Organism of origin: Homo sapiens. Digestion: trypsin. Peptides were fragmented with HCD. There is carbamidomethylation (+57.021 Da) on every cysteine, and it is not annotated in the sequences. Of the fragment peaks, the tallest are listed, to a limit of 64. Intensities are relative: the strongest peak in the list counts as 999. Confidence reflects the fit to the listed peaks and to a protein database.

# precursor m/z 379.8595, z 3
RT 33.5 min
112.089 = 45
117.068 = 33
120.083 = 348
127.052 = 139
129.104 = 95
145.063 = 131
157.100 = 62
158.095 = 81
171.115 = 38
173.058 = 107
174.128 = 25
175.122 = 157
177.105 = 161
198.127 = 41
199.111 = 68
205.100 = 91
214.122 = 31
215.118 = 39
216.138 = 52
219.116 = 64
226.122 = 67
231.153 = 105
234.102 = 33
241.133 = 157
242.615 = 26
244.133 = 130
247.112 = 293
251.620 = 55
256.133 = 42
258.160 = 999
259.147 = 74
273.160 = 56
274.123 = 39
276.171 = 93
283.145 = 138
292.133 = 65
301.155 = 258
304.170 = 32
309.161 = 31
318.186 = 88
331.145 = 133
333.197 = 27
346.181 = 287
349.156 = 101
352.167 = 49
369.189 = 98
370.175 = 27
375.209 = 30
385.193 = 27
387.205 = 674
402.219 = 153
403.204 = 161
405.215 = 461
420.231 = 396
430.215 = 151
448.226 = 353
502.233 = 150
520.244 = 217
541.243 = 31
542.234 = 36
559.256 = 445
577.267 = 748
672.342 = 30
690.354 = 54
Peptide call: SGVGFLGDETR, high
Mods: none; Calculated monoisotopic mass: 1136.5462 Da; Mass error: +9.2 ppm; Share of listed intensity explained: 77%; Cleavages seen: 9 of 10; Source protein: Fc receptor-like protein 4 (FCRL4, Q96PJ5); Species: Homo sapiens; Observed mass: 1136.557 Da
Fragment assignments: 112.089 (Imm-R-NH3), 117.068 (a2), 120.083 (Imm-F), 127.052 (b2-H2O), 129.104 (internal GV-CO), 145.063 (b2), 157.100 (internal GV), 158.095 (y1-NH3), 171.115 (internal LG), 173.058 (internal GD), 175.122 (y1), 177.105 (internal GF-CO), 205.100 (internal GF), 214.122 (internal GVG), 216.138 (a3), 226.122 (b3-H2O), 244.133 (b3), 251.620 (y4-H2O^2), 258.160 (y2-H2O), 259.147 (y2-NH3), 273.160 (a4), 276.171 (y2), 283.145 (b4-H2O), 301.155 (b4), 304.170 (internal VGF), 318.186 (internal GFL), 375.209 (internal GFLG), 387.205 (y3-H2O), 405.215 (y3), 420.231 (a5), 430.215 (b5-H2O), 448.226 (b5), 502.233 (y4-H2O), 520.244 (y4), 559.256 (y5-H2O), 577.267 (y5), 672.342 (y6-H2O), 690.354 (y6)